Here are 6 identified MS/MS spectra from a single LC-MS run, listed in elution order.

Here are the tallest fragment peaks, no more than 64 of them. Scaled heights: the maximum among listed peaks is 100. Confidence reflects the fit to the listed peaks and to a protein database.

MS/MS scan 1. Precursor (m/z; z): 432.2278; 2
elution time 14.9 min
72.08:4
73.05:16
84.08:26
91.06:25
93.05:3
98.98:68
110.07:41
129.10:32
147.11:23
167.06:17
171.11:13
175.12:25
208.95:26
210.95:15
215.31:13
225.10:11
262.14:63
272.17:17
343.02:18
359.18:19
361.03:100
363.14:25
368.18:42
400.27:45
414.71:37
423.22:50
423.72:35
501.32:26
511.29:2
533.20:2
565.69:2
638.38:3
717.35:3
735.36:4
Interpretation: (pyro)-QNHTPRK (highly likely)
Modifications: cyclisation to pyroglutamate on the N-terminus | Theoretical neutral mass: 862.4409 Da | Precursor mass error: +0.1 ppm | Matched intensity: 38% | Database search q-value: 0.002 | Taxon: Mus musculus
Marked peaks:
mz,ion
147.11,y1
400.27,y3
501.32,y4
638.38,y5
363.14,b3
717.35,b6
359.18,b6^2+
129.10,y1-H2O
423.22,parent-H2O^2+
423.72,parent-NH3^2+
84.08,imm(K-NH3)
110.07,imm(H)

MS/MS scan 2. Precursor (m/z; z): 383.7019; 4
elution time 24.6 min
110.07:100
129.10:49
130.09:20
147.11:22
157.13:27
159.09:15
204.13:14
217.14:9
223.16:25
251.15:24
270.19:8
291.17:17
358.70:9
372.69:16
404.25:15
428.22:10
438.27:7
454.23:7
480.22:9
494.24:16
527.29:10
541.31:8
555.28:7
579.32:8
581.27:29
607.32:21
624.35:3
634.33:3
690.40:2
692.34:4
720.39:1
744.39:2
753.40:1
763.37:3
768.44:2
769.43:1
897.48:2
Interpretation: KVDQLNAAHYSTGK (highly likely)
Modifications: none | Theoretical neutral mass: 1530.7791 Da | Precursor mass error: -0.4 ppm | Matched intensity: 43% | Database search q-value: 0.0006 | Taxon: Mus musculus
Marked peaks:
mz,ion
147.11,y1
204.13,y2
555.28,y5
692.34,y6
763.37,y7
129.10,y1-H2O
130.09,y1-NH3
454.23,b4-NH3
110.07,imm(H)
Probable second peptide in the scan: HIENIHLSGK (3+, m/z 383.21): b2 251.15, y3 291.17, y4 404.25, b4 494.24, y5 541.31, b5 607.32, y7 768.44, y8 897.48

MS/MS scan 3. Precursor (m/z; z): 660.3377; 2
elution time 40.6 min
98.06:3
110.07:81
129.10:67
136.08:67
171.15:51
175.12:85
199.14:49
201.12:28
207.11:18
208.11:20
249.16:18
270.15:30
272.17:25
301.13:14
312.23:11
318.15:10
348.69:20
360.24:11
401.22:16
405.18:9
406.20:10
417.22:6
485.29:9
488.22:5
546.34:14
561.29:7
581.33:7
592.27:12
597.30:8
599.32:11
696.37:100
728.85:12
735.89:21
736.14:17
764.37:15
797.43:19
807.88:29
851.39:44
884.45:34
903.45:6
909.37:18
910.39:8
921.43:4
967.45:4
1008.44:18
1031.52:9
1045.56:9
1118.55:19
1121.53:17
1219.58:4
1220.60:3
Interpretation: VTSFSTPPTPER selected as M+1 (highly likely)
Modifications: none | Theoretical neutral mass: 1317.6565 Da | Matched intensity: 32%
Marked peaks:
mz,ion
175.12,y1
401.22,y3
599.32,y5
696.37,y6
348.69,y6^2+
884.45,y8
1031.52,y9
1118.55,y10
201.12,b2
270.15,b3-H2O
417.22,b4-H2O

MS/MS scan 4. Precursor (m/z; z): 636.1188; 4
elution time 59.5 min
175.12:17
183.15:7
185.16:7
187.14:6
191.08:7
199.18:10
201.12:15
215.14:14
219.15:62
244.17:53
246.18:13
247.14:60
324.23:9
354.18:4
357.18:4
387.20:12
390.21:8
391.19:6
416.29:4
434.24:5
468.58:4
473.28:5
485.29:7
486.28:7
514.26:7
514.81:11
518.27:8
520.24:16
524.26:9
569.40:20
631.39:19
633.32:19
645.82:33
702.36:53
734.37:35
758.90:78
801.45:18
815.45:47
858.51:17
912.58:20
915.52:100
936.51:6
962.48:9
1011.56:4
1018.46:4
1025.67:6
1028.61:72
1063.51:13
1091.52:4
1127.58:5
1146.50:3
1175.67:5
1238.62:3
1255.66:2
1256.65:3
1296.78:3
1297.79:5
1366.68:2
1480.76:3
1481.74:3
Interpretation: RPHQNTSRPSELLLLETPLIVK (highly likely)
Modifications: none | Theoretical neutral mass: 2540.4439 Da | Precursor mass error: +0.9 ppm | Matched intensity: 34% | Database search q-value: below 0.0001 | Taxon: Mus musculus
Marked peaks:
mz,ion
246.18,y2
569.40,y5
912.58,y8
1025.67,y9
633.32,b5
734.37,b6
645.82,b11^2+
702.36,b12^2+
468.58,b12^3+
758.90,b13^2+
815.45,b14^2+
936.51,b16^2+
324.23,internal PLI

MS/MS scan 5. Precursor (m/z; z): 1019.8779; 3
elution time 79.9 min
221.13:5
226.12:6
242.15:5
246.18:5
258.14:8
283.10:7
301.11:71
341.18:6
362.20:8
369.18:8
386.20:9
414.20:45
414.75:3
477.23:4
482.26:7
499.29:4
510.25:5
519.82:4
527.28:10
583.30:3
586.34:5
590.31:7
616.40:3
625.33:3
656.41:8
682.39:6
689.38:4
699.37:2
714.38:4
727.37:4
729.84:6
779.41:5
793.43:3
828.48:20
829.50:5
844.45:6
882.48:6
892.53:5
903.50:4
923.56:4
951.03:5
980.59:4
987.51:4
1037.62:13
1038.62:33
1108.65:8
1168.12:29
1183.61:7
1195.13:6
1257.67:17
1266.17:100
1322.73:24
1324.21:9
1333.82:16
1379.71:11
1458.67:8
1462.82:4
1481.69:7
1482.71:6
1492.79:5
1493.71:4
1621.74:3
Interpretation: DGQILPVPNVVVRDVACGANHTLVLDSQK (highly likely)
Modifications: none | Theoretical neutral mass: 3056.6077 Da | Precursor mass error: +1.4 ppm | Matched intensity: 54% | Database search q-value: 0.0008 | Taxon: Mus musculus
Marked peaks:
mz,ion
362.20,y3
477.23,y4
590.31,y5
689.38,y6
1168.12,y22^2+
1266.17,y24^2+
1322.73,y25^2+
301.11,b3
414.20,b4
527.28,b5
258.14,y2-NH3
1257.67,y24-NH3^2+
283.10,b3-H2O
510.25,b5-NH3
386.20,a4
242.15,internal QI

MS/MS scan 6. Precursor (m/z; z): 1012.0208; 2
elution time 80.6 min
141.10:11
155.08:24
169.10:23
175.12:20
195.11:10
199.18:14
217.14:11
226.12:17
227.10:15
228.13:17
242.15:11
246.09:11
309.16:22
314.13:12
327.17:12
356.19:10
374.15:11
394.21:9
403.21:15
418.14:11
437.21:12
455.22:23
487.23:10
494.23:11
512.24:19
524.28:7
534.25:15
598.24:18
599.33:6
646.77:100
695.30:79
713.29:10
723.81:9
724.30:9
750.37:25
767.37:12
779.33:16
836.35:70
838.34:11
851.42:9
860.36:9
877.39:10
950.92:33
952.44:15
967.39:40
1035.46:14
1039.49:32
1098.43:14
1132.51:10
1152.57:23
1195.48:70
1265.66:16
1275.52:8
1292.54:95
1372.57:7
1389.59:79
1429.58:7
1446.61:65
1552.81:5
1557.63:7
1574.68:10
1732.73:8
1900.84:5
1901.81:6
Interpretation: MLPESSLLLSTTPETFEK (highly likely)
Modifications: none | Theoretical neutral mass: 2022.0231 Da | Precursor mass error: +1.9 ppm | Matched intensity: 10% | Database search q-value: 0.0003 | Taxon: Mus musculus
Marked peaks:
mz,ion
524.28,y4
750.37,y6
851.42,y7
1039.49,y9
1152.57,y10
1265.66,y11
1552.81,y14
217.14,a2

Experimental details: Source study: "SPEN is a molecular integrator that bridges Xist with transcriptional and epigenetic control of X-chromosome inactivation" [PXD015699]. The biological material was derived from Mus musculus. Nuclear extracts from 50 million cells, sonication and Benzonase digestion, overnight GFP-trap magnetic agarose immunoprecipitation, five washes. Recorded for this sample: material: nuclear extract; extract: GFP-trap immunoprecipitate. Digestion: trypsin. Measured on Q Exactive HF-X (HCD).